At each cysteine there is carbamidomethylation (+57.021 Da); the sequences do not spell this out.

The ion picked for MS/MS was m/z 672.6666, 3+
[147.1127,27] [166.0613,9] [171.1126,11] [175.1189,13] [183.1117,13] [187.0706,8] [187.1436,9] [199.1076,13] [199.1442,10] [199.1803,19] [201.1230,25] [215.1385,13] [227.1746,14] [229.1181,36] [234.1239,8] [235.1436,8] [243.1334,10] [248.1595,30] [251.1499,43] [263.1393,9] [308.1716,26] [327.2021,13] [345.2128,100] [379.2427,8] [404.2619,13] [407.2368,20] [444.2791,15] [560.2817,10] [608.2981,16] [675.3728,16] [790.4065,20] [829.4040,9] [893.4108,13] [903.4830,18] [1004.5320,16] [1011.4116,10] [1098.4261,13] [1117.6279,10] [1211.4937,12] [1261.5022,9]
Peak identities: y1 147.1127 | a2 201.1230 | b2 229.1181 | y2 248.1595 | y3-H2O 327.2021 | y3 345.2128 | y4 444.2791 | b9 1011.4116 | b11 1211.4937
Sequence: IDAQQHGTCAEYVVVPTK (90%)
Mods: only the fixed ones | Molecular formula: C87H138N24O29S | Monoisotopic mass: 2014.9782 Da | Share of listed intensity explained: 39% | Order taken from the database: I1-D2, A3-C9, A10-E11, Y12-V14

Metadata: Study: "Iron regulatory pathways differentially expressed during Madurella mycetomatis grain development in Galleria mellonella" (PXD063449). Sample species: Madurella mycetomatis. The sample: strain: MM55; material: mycelia; treatment: iron limitation; time: 7 days; medium: iron-deplete yeast nitrogen base with glucose and glutamine, pH 6.5; extract: SDS lysate, FASP tryptic digest. Cleaved with trypsin. Acquisition: HCD on Q Exactive.